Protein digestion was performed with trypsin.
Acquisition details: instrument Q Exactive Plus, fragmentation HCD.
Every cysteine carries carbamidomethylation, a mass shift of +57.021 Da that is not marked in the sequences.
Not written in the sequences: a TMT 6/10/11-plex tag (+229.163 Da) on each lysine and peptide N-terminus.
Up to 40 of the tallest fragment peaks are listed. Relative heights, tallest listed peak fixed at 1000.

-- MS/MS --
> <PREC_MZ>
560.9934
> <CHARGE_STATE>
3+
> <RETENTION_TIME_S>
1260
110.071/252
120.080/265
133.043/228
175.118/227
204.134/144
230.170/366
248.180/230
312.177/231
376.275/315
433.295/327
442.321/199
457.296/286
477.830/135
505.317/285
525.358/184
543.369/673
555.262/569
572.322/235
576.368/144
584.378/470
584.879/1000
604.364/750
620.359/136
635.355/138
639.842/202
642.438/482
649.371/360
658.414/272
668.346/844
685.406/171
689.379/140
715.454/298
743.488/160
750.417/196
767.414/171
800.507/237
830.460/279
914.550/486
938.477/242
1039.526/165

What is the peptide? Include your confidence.
1. VLTVTGNVLNEHR, probability 0.90

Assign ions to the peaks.
mz,ion
175.12,y1
312.18,y2
555.26,y4
668.35,y5
767.41,y6
938.48,y8
1039.53,y9
442.32,b2
543.37,b3
642.44,b4
743.49,b5
800.51,b6
914.55,b7
525.36,b3-H2O
110.07,immonium H
230.17,whole tag

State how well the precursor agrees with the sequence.
Using the theoretical m/z of 560.9913, one obtains an error of +3.7 ppm.

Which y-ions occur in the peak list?
y1, y2, y4, y5, y6, y8 and y9.

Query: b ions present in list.
b2, b3, b4, b5, b6 and b7.